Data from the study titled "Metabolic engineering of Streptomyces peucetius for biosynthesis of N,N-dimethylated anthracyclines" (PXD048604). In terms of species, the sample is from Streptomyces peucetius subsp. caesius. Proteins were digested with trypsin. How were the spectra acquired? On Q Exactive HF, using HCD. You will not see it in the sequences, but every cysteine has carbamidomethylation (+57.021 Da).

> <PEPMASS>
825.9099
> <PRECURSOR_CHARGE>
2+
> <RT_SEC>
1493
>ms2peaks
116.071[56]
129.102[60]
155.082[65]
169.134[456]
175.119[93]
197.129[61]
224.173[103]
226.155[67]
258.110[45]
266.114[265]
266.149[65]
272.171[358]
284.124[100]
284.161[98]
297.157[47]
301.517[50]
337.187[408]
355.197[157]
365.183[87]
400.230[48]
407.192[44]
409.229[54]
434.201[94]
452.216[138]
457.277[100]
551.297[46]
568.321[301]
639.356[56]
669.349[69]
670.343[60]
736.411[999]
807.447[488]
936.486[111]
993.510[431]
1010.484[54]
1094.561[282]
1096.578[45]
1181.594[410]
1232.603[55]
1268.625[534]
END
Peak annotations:
736.411 y7
1268.625 y13
807.447 y8
169.134 int(PV-28)
993.510 y10
1181.594 y12
337.187 int(APAP)
272.171 y2
568.321 y5
1094.561 y11
266.114 b3-18
452.216 b5-18
936.486 y9
284.124 b3
284.161 int(PVS)
175.119 y1
365.183 b4-18
155.082 int(GP)
266.149 int(PAP)
197.129 int(PV)
639.356 y6
400.230 y3
297.157 int(PAQ)
551.297 y5-17
258.110 int(GEA)
Top hit: EGPVSSTGEAPAPAQPR
Confidence: confident, 99%
Runners-up: none close
Modified residues: none; Chemical formula: C69H111N21O26; Calculated monoisotopic mass: 1649.8009 Da; Precursor error: +2.6 ppm; Backbone bonds with an ion: 13 of 16; Order not shown by the fragments: E1-P3, P13-A14